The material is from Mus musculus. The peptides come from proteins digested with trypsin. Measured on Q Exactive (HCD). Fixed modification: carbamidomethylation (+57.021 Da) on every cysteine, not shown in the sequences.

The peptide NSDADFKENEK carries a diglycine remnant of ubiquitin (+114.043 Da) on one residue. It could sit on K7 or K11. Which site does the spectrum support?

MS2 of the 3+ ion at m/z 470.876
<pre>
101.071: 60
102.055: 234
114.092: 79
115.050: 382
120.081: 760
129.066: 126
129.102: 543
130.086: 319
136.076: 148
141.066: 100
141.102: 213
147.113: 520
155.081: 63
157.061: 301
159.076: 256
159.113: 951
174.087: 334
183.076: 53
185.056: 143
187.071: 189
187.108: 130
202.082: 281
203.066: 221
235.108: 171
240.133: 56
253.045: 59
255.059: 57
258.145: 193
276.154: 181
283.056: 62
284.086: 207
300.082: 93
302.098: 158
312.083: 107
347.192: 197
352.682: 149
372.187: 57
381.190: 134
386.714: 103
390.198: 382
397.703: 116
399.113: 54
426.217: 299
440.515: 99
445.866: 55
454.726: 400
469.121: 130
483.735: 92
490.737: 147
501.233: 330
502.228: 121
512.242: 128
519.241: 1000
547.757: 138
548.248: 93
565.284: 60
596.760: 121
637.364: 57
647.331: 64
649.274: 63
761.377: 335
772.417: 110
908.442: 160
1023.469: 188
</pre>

Compatible with y1 at 147.113, y2 at 276.154 and y4 at 519.241: K7. Not compatible: K11. Result: site K7, NSDADFK(gg)ENEK.

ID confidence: 0.99
Matched peaks:
* 147.11 = y1
* 276.15 = y2
* 390.20 = y3
* 519.24 = y4
* 761.38 = y5
* 381.19 = y5++
* 908.44 = y6
* 454.73 = y6++
* 1023.47 = y7
* 512.24 = y7++
* 547.76 = y8++
* 202.08 = b2
* 129.10 = y1-H2O
* 130.09 = y1-NH3
* 258.15 = y2-H2O
* 372.19 = y3-H2O
* 501.23 = y4-H2O
* 596.76 = y9-NH3++
* 185.06 = b2-NH3
* 300.08 = b3-NH3
* 174.09 = a2
* 159.08 = internal-DA-CO
* 187.07 = internal-DA
* 203.07 = internal-SD
* 302.10 = internal-DAD
* 102.06 = imm E
* 120.08 = imm F